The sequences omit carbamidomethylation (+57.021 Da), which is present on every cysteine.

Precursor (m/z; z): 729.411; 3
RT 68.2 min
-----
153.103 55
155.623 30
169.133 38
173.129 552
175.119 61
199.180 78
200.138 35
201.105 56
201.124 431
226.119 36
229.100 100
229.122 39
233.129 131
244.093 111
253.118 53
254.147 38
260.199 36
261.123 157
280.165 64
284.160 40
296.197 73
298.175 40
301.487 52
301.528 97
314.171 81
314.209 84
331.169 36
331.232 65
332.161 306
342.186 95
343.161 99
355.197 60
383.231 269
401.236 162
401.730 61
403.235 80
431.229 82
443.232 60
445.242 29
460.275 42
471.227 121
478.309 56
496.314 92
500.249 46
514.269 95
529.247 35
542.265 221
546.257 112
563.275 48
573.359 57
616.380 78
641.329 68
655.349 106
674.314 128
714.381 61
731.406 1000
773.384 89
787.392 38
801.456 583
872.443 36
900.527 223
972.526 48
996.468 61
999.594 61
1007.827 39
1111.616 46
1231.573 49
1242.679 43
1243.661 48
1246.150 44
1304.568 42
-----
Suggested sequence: TVLSIPYAVDQVVPMLEAIK [very high]
Modified residues: none; Formula: C101H168N22O29S; Calculated monoisotopic mass: 2185.2068 Da; Share of listed intensity explained: 55%; Bond coverage: 11 of 19; Neutral mass: 2185.211 Da; Peptide ends: one end was not made by the enzyme; Order not fixed by the main ion series: T1-V2, I5-V9, D10-Q11, P14-M15, I19-K20
Peak labels:
- a2, 173.129
- b2, 201.124
- y2, 260.199
- internal SIP-H2O, 280.165
- b3-H2O, 296.197
- internal SIP, 298.175
- internal LEA, 314.171
- b3, 314.209
- y3, 331.232
- internal PYA, 332.161
- internal PML, 342.186
- internal VDQ, 343.161
- b4-H2O, 383.231
- b4, 401.236
- internal PYAV, 431.229
- internal IPYA, 445.242
- y4, 460.275
- internal PMLE, 471.227
- b5-H2O, 496.314
- internal PMLEA, 542.265
- internal PYAVD, 546.257
- y5, 573.359
- internal PMLEAI, 655.349
- internal PYAVDQ, 674.314
- y7, 801.456
- y8, 900.527
- y9, 999.594
- y11, 1242.679

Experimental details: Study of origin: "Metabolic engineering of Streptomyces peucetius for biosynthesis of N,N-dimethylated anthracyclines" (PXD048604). Species of origin: Streptomyces peucetius subsp. caesius. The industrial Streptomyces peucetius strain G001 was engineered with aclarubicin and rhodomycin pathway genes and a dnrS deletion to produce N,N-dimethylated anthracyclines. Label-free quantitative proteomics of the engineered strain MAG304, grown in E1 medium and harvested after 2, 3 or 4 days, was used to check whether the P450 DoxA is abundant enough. The proteins had been digested by trypsin. The instrument was Q Exactive HF, and the fragmentation method was HCD.